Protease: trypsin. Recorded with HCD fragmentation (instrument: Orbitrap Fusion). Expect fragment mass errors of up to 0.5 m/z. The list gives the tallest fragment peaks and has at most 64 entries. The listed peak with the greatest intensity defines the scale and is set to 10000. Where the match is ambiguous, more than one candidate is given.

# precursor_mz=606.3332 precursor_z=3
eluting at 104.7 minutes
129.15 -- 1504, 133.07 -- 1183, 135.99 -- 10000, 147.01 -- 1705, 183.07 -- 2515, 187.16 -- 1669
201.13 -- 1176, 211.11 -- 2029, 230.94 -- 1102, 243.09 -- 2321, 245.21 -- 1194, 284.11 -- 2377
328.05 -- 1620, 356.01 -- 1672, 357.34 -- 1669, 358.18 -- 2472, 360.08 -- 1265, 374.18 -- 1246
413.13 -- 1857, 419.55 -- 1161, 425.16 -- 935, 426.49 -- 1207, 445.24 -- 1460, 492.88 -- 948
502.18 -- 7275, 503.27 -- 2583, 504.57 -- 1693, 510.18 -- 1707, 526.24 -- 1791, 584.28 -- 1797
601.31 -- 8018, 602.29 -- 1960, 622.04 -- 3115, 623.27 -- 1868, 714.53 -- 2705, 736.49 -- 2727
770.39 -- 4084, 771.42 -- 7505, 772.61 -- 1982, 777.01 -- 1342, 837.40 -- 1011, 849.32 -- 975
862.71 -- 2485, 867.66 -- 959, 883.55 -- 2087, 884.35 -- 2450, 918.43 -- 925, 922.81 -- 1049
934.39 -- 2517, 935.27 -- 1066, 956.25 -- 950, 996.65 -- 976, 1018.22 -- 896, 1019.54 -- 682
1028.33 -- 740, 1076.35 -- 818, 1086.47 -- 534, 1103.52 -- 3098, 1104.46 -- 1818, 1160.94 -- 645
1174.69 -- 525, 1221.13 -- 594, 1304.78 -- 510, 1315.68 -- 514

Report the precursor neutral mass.
From (m/z − 1.00728) × 3 we get 1815.978 Da.

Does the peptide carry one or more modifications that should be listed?
None.

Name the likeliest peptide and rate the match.
PLFPADELYGIVGANLK
Confidence: 99%

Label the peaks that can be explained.
135.99 Y immonium; 601.31 y6; 771.42 y8; 502.18 y5; 770.39 b7 or b15-18^2; 1103.52 b10; 714.53 y7; 503.27 y5+i; 934.39 y9; 183.07 a2; 358.18 b3; 883.55 b8; 211.11 b2; 772.61 y8+i; 602.29 y6+i; 1104.46 b10+i; 584.28 y6-17; 526.24 b5; 147.01 y1; 129.15 y1-18; 445.24 y4; 374.18 y3; 935.27 y9+i; 1028.33 b9-18; 1315.68 b12

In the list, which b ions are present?
b2, b3, b5, b8, b10 and b12.

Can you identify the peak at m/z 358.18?
The ion observed at m/z 358.18 is b3. It represents the first 3 residues (PLF), charge 1+.

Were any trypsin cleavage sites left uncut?
No, none.